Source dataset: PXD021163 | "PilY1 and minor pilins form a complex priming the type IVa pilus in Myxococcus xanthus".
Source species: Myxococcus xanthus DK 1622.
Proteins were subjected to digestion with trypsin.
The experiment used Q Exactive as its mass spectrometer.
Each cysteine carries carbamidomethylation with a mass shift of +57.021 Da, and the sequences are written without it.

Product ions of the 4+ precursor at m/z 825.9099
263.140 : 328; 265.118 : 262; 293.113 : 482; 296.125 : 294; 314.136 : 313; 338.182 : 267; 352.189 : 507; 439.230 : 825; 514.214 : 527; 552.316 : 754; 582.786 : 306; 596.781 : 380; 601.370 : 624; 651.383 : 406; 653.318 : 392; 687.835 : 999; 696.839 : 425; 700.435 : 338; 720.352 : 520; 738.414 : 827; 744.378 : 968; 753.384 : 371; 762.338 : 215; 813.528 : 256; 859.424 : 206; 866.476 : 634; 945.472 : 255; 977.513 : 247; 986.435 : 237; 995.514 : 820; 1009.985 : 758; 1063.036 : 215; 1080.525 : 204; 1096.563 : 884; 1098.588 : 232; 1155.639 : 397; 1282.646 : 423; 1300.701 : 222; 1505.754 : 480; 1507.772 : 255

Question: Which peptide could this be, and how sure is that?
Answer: RMYSSHYGPIISIPDTAEWTEQSVLTYR (90%)

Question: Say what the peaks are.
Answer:
int TY	265.118
int PDT-H2O	296.125
int PDT	314.136
y2	338.182
y3	439.230
int PDTAE	514.214
y4	552.316
b10++	596.781
y5	651.383
b11++	653.318
b12-H2O++	687.835
b12++	696.839
y6	738.414
b13-H2O++	744.378
b13++	753.384
b6	762.338
b15++	859.424
y7	866.476
b17++	945.472
y8-H2O	977.513
y8	995.514
b18++	1009.985
y9	1096.563
y10	1282.646
b13	1505.754

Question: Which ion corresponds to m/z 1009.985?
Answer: Identity of m/z 1009.985: b18++ - the first 18 residues (RMYSSHYGPIISIPDTAE), charge 2+.

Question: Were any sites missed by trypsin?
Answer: Yes: after R1 (1 in all).

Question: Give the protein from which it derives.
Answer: Penicillin acylase family protein (MXAN_2906, Q1D8A6), residues 344 to 371.

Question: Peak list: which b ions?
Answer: b6, b10, b11, b12, b13, b15, b17 and b18.